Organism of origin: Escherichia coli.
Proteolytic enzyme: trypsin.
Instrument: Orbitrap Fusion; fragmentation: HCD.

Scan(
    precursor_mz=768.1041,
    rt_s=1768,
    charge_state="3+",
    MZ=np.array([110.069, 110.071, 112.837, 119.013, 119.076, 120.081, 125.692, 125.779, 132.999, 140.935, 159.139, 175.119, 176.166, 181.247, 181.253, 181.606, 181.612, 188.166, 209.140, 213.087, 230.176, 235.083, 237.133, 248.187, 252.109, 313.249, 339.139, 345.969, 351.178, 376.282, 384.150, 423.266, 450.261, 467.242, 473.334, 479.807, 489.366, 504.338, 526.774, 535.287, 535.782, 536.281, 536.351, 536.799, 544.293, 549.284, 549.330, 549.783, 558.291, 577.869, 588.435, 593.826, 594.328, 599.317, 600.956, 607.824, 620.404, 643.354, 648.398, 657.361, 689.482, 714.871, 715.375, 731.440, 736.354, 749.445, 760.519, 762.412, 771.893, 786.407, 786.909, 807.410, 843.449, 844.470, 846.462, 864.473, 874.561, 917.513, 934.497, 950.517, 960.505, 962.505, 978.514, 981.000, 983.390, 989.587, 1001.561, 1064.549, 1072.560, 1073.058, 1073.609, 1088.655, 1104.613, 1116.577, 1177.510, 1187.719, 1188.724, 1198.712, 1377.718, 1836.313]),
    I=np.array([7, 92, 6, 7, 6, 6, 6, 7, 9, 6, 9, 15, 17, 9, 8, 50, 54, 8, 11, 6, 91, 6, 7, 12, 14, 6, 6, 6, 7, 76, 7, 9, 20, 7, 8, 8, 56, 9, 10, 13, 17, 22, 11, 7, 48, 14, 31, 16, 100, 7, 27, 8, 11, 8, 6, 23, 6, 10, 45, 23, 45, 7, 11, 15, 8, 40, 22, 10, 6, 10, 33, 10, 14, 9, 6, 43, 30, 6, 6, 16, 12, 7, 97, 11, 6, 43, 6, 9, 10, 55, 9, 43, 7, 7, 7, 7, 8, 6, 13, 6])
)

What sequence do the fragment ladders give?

A precursor at m/z 768.1041 with charge 3+ means a neutral mass of 2301.290 Da.

In the y series, reading runs from the C-terminus and begins at water plus a proton (19.018):
y1 376.282: +357.264 = K(+229.16)
y2 489.366: +113.084 = L/I
y3 588.435: +99.069 = V
y4 689.482: +101.047 = T
y5 760.519: +71.037 = A
y6 874.561: +114.042 = N
y7 989.587: +115.026 = D
y8 1088.655: +99.068 = V
y9 1187.719: +99.064 = V
What is left from the last y ion to MH+: 1114.58 = residues left unassigned

b ladder, read from the N-terminal end, beginning with a proton (1.007):
b2 450.261: +449.254 = tentatively G + Y, after taking off the terminal +229.16, order unknown
b3 549.330: +99.069 = V
b4 648.398: +99.068 = V
b5 749.445: +101.047 = T
b6 864.473: +115.028 = a gap consistent with D
b7 978.514: +114.041 = N

Joining the ladders at b 978.514 and y 1187.719: 137.07 = H

These singly charged ions give only part of the sequence: <449.254>VVT<115.028>NHVVDNATVLK(tmt). Each L may be isoleucine.

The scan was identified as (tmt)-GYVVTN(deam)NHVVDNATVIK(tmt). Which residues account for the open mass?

- (tmt)-GY: calculated 449.248, observed 449.254
- N(deam): calculated 115.027, observed 115.028
Whole peptide: calculated 2301.273 Da, measured 2301.290.

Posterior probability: 98%
Matched peaks: 376.282 y_1 | 489.366 y_2 | 588.435 y_3 | 689.482 y_4 | 760.519 y_5 | 874.561 y_6 | 989.587 y_7 | 1088.655 y_8 | 1187.719 y_9 | 450.261 b_2 | 549.330 b_3 | 648.398 b_4 | 749.445 b_5 | 864.473 b_6 | 978.514 b_7 | 558.291 b_8^2 | 607.824 b_9^2 | 657.361 b_10^2 | 714.871 b_11^2 | 771.893 b_12^2 | 807.410 b_13^2 | 731.440 b_5-H2O | 846.462 b_6-H2O | 960.505 b_7-H2O | 549.284 b_8-H2O^2 | 549.783 b_8-NH3^2 | 599.317 b_9-NH3^2 | 620.404 a_4 | 950.517 a_7 | 252.109 int. NH | 351.178 int. NHV | 110.071 immonium H | 715.375 b_11^2+i | 1188.724 y_9+i